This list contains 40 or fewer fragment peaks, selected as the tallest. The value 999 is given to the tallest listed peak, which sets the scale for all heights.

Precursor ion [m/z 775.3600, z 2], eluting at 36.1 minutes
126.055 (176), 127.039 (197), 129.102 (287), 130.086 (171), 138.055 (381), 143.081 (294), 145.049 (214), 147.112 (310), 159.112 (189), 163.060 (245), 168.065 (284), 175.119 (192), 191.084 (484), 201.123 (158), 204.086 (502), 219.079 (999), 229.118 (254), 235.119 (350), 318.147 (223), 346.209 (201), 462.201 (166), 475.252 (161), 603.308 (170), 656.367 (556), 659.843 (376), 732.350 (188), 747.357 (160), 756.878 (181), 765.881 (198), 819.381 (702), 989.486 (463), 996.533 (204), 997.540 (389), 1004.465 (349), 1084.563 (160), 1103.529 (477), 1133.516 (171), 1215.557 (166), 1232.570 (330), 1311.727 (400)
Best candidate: SMVENGLSEQEAQK
Chance of being right: 0.99
Mods: none; Theoretical neutral mass: 1548.7090 Da; Matched intensity: 46%; Bond coverage: 10 of 13; From protein: NAD-dependent malic enzyme, mitochondrial (ME2, P23368); Protein's organism: Homo sapiens; Measured neutral mass: 1548.705 Da
Explained peaks:
219.08  b2
819.38  y7
191.08  a2
1103.53  y10
989.49  y9
1232.57  y11
147.11  y1
129.10  y1-18
229.12  int. VE
318.15  b3
346.21  y3
732.35  y6
130.09  y1-17
603.31  y5
475.25  y4
201.12  int. LS

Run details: The sample material stems from Homo sapiens. Experimental condition: material: cultured cells; medium: RPMI 1640 with 10% fetal calf serum. Fragmentation type: HCD.